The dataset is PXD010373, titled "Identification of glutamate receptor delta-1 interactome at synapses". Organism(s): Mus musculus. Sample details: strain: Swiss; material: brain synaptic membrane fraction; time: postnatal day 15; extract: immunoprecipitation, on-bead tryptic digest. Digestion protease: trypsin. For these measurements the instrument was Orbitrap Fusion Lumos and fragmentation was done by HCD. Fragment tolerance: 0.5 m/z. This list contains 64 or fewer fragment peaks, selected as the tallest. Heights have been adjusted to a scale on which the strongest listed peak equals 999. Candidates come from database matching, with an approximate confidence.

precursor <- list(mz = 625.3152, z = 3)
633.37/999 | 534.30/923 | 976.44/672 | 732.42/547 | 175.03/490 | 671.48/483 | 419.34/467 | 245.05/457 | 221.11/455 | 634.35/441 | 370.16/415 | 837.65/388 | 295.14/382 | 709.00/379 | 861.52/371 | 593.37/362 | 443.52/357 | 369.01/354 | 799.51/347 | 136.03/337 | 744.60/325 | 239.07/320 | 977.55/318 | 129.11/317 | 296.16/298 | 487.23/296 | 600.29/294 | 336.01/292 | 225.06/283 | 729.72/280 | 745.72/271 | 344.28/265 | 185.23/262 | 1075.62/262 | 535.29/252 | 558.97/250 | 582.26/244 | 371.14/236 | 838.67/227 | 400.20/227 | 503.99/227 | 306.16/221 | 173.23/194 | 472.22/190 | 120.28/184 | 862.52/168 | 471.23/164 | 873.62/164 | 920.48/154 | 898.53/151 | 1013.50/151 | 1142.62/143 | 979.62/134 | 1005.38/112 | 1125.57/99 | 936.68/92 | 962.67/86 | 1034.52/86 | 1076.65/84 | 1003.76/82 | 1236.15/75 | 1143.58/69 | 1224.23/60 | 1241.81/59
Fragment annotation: 175.03 y1+ +R | 306.16 y2+ +M | 419.34 y3+ +I | 534.30 y4+ +D | 633.37 y5+ +V | 732.42 y6+ +V | 861.52 y7+ +E | 976.44 y8+ +D | 1075.62 y9+ +V | 472.22 b4+ | 600.29 b5+ +Q | 799.51 b7+ +AQ | 898.53 b8+ +V | 1013.50 b9+ +D | 1142.62 b10+ +E | 1241.81 b11+ +V | 225.06 b2-NH3+ | 582.26 b5-H2O+ | 535.29 y4+ isotope | 634.35 y5+ isotope | 862.52 y7+ isotope | 977.55 y8+ isotope | 1076.65 y9+ isotope | 1143.58 b10+ isotope
Likeliest peptide: LQQ[Deamidated]TQAQVDEVVDIMR
Estimated confidence: 0.40
Close rivals: LQQTQ[Deamidated]AQVDEVVDIMR (0.35); LQ[Deamidated]QTQAQVDEVVDIMR (0.25)
Protein match: Vesicle-associated membrane protein 2 (Vamp2, P63044) | Residues: 32-47 | Taxon: Mus musculus | Neutral mass: 1872.924 Da